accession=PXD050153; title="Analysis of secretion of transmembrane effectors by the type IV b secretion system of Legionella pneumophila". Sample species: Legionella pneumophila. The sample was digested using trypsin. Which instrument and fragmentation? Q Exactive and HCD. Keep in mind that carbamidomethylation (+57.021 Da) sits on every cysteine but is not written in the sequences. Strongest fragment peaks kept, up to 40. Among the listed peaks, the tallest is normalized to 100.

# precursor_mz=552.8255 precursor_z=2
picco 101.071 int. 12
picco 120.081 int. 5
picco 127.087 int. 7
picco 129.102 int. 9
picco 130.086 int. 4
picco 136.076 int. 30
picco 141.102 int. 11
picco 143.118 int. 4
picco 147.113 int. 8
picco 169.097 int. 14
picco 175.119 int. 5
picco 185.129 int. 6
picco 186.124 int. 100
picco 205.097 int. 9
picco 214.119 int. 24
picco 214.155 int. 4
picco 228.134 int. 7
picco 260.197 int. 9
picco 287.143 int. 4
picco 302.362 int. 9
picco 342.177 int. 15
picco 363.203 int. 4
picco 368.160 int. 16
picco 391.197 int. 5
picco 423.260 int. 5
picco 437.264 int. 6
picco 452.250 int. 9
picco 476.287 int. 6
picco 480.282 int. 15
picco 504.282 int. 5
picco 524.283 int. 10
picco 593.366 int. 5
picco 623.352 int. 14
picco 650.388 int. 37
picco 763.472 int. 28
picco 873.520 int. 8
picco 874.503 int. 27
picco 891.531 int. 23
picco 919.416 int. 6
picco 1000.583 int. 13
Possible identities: {"NVQLGLGYLK": "very strong, 99%"}
Mods: none; Chemical formula: C51H85N13O14; Monoisotopic mass: 1103.6339 Da; Precursor error: +2.3 ppm; Bonds covered: 8 of 9; Termini: one end was not made by the enzyme; Stretches of unproven order: N1-V2
Fragment matches: y1 = 147.11, y2 = 260.20, y3 = 423.26, y4 = 480.28, y5 = 593.37, y6 = 650.39, y7 = 763.47, y8 = 891.53, b2 = 214.12, b3 = 342.18, y1-H2O = 129.10, y1-NH3 = 130.09, y8-NH3 = 874.50, a2 = 186.12, internal VQ = 228.13, internal GLGY = 391.20, immonium Q = 101.07, immonium Y = 136.08